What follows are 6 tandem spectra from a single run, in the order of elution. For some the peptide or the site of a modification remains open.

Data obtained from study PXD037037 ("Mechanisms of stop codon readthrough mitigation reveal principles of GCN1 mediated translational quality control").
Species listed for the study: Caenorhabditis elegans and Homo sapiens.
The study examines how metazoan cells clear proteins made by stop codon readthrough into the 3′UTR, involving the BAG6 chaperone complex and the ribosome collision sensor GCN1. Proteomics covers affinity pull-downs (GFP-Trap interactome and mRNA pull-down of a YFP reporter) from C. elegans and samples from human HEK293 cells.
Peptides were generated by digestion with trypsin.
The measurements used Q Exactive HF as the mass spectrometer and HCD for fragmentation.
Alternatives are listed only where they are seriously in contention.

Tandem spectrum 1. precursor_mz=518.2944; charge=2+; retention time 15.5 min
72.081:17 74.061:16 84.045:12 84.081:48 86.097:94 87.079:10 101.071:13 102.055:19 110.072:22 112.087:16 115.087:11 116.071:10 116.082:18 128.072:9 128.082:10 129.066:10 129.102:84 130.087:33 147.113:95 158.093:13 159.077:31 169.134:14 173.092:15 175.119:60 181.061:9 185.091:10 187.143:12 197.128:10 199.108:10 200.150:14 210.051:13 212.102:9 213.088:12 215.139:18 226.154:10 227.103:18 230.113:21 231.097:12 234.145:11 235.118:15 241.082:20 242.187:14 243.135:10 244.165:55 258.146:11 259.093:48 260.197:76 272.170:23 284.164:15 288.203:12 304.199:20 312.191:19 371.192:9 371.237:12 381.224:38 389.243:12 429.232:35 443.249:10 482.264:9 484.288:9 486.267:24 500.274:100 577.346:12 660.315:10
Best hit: no peptide assigned

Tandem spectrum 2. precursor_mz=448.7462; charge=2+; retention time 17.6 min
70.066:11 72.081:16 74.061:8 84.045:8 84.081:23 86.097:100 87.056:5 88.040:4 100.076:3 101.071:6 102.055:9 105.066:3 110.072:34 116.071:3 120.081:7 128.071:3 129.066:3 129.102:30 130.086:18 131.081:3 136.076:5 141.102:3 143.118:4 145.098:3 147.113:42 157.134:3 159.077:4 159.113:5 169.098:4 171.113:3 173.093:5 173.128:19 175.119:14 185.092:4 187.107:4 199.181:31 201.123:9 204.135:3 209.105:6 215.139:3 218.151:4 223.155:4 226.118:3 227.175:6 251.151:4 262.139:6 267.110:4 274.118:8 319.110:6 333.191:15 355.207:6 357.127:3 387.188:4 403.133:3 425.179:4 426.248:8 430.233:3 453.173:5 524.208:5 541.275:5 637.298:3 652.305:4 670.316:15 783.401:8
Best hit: ILEDAHAK
Estimated confidence: high
Monoisotopic mass: 895.4763 Da
Species: Caenorhabditis elegans
Fragment annotation:
84.045: immonium E-H2O
84.081: immonium K-NH3
86.097: immonium L/I
88.040: immonium D
102.055: immonium E
110.072: immonium H
129.102: y1-H2O
130.086: y1-NH3
147.113: y1
199.181: a2
201.123: y2-NH3
209.105: internal AH
218.151: y2
227.175: b2
262.139: y5-H2O²⁺
355.207: y3
426.248: y4
453.173: internal EDAH
541.275: y5
652.305: y6-H2O
670.316: y6
783.401: y7

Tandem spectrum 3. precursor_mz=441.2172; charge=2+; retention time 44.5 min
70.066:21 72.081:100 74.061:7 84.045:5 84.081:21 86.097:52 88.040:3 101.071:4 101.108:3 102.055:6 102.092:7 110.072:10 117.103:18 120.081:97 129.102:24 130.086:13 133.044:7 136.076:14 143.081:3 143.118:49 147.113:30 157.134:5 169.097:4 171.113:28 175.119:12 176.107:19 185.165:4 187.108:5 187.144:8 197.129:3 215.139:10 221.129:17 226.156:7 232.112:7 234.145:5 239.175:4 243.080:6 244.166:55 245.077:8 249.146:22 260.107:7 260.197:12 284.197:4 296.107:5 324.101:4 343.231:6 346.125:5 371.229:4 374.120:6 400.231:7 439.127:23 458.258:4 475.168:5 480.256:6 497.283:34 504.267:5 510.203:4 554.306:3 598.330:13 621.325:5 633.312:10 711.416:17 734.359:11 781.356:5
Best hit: FTEDELK
Estimated confidence: fairly high
Monoisotopic mass: 880.4178 Da
Species: Caenorhabditis elegans
Fragment annotation:
74.061: immonium T
84.045: immonium E-H2O
84.081: immonium K-NH3
86.097: immonium L/I
88.040: immonium D
101.108: immonium K
102.055: immonium E
120.081: immonium F
129.102: y1-H2O
130.086: y1-NH3
147.113: y1
221.129: a2
260.197: y2
346.125: internal TED
371.229: y3-H2O
374.120: internal EDE
475.168: internal TEDE
504.267: y4
633.312: y5
734.359: y6

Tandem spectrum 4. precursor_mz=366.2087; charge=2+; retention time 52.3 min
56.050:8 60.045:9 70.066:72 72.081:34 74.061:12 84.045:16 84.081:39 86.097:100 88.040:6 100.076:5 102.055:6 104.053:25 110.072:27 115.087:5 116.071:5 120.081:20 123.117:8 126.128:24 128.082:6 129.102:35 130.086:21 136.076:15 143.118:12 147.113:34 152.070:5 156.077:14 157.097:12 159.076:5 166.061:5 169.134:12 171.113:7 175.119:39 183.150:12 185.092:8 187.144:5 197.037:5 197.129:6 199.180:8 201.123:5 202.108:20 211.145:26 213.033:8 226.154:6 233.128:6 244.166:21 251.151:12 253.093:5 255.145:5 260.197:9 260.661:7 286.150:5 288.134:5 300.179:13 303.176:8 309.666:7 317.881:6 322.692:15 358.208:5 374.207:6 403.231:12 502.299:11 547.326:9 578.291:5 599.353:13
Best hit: TGSKNPK
Estimated confidence: low
Fragment annotation:
60.045: immonium S
70.066: immonium P
74.061: a1
84.081: immonium K-NH3
129.102: y1-H2O
130.086: y1-NH3
147.113: y1
159.076: b2
226.154: y2-H2O
244.166: y2
358.208: y3
374.207: b4

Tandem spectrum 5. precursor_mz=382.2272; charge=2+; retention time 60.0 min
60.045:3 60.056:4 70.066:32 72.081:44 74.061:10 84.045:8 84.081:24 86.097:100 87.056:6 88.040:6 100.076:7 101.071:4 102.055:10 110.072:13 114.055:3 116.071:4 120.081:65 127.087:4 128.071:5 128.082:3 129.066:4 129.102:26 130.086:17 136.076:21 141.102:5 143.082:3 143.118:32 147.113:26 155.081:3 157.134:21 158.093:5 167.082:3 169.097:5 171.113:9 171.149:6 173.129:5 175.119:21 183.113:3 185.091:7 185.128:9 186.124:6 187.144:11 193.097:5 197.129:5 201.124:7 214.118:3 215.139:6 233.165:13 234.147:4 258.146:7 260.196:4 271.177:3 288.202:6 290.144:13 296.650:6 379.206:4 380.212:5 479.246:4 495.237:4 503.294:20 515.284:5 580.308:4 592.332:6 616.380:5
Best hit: FLKNGGK
Estimated confidence: low
Fragment annotation:
84.081: immonium K-NH3
86.097: immonium L/I
87.056: immonium N
120.081: immonium F
129.102: y1-H2O
130.086: y1-NH3
147.113: y1
186.124: y2-H2O
233.165: a2
503.294: b4
616.380: y6

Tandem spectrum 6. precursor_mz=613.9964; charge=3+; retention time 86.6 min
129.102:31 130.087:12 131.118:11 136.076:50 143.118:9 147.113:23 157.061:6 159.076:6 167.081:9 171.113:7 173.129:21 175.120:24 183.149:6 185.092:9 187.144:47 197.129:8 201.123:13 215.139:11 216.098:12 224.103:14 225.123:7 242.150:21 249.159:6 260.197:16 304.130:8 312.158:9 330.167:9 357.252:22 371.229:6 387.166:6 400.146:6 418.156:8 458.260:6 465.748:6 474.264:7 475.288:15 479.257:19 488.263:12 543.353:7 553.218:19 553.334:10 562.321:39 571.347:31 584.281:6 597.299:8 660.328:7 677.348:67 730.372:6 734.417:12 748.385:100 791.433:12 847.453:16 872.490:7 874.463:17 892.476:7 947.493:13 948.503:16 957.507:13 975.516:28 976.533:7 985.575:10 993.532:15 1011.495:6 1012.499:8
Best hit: no peptide assigned